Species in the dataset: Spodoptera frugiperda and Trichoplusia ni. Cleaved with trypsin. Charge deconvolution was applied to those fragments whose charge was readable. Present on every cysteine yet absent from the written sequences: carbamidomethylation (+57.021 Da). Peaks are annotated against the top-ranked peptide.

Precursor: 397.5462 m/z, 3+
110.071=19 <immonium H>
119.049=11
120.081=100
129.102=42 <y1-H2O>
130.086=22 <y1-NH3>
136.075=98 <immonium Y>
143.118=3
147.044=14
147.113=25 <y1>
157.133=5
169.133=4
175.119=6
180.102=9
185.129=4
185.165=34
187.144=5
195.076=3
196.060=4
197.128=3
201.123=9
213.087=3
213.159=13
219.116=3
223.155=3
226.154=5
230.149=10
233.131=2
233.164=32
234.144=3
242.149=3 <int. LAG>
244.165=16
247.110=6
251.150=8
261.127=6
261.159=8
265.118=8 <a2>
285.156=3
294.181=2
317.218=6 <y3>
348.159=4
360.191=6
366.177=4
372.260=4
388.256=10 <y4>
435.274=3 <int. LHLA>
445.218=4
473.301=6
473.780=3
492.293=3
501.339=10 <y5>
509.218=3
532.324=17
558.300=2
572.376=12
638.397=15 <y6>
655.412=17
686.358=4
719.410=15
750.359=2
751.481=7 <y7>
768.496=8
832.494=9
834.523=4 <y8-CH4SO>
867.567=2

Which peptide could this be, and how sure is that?
* YEM(+15.99)LHLAGLK (very strong, 99%)